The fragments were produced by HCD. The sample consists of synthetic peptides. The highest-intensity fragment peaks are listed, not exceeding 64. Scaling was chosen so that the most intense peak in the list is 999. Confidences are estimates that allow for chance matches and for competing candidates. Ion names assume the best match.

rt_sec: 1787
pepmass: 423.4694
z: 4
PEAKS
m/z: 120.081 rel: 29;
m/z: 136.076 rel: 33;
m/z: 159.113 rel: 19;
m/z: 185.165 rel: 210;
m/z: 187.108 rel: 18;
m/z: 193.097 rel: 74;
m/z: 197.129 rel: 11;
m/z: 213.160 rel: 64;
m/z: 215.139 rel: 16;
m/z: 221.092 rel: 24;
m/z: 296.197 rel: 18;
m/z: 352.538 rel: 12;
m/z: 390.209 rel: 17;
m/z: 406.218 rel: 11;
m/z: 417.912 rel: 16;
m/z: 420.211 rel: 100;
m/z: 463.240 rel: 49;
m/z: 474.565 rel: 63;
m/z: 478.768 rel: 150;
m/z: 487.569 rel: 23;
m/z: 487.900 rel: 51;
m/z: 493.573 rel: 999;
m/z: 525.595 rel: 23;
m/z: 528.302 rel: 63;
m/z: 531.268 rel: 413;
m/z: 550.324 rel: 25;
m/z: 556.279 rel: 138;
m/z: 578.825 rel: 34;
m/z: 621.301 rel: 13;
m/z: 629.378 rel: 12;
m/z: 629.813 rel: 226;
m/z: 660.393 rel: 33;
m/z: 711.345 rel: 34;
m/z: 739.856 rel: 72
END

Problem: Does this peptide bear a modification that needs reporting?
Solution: No modifications to list.

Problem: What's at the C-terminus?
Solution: Arginine (R)

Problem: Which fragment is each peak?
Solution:
ion	m/z
y3 +SQR	390.21
y6++ +RQH	406.22
y7++ +N	463.24
y8++ +W	556.28
y9++ +F	629.81
y9+++	420.21
y10++ +Y	711.35
y10+++	474.57
y11++ +G	739.86
y11+++	493.57
y12+++ +L	531.27
b2 +VL	213.16
y9-NH3++	621.30
a2	185.17
GY-CO internal	193.10
GY internal	221.09
F immonium	120.08
Y immonium	136.08

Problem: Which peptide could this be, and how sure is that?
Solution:
1) VLGYFWNRQHSQR	0.99

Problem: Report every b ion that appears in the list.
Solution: b2.

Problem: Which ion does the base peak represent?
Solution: The peak at m/z 493.573 comes from y11+++, that is, the last 11 residues (GYFWNRQHSQR), charge 3+.

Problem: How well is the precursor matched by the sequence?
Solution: The error is -0.2 ppm relative to the theoretical m/z of 423.4695.

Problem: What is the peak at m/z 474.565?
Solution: The signal at m/z 474.565 corresponds to y10+++, namely the last 10 residues (YFWNRQHSQR), charge 3+.